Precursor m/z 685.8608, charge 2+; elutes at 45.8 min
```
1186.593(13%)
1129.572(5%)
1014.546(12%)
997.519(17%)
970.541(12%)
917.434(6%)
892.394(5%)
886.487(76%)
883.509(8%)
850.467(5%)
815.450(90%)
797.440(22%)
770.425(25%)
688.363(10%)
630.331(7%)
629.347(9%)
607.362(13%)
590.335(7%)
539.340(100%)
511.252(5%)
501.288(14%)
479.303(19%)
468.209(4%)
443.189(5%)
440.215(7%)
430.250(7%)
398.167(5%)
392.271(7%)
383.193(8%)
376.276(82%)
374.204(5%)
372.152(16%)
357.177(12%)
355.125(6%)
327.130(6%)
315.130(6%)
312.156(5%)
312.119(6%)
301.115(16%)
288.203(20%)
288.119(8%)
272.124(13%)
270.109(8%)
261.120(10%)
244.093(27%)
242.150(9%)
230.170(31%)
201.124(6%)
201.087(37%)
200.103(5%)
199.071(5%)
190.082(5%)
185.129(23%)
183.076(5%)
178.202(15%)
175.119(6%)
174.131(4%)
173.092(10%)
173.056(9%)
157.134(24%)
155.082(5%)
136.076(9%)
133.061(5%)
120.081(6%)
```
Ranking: {"LAGDQAEFYK[TMT6plex]": "firm"}
Modifications: a TMT 6/10/11-plex tag on K10
Calculated mass: 1369.7081 Da
Explained intensity: 68%
Protein match: Mitochondrial inner membrane protein OXA1L (Oxa1l, Q8BGA9)
Protein's organism: Mus musculus
Stretches of unproven order: L1-A2, E7-F8
Annotated peaks: 120.081: immonium F, 136.076: immonium Y, 157.134: a(2), 173.056: internal-GD, 173.092: internal-AE-CO, 183.076: internal-AE-H2O, 185.129: b(2), 200.103: internal-QA, 201.087: internal-AE, 230.170: tag ion, 242.150: b(3), 244.093: internal-DQ, 301.115: internal-GDQ, 315.130: internal-DQA, 357.177: b(4), 372.152: internal-AGDQ, 376.276: y(1), 468.209: b(5)-NH3, 539.340: y(2), 797.440: y(4)-H2O, 815.450: y(4), 886.487: y(5), 997.519: y(6)-NH3, 1014.546: y(6), 1129.572: y(7), 1186.593: y(8)

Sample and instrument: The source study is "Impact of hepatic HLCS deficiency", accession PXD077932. The specimen is from Mus musculus. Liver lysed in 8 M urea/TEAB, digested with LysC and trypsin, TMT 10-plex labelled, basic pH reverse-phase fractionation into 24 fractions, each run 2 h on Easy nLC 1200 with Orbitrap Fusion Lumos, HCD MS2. Sample details: run type: fraction series; material: liver; genotype: Hlcs floxed; time: 24 h fasted; tmt mix: eGFP-injected control and iCre-injected Hlcs liver knockout; fraction: 23. Digestion: trypsin. Acquisition: HCD on Orbitrap Fusion Lumos.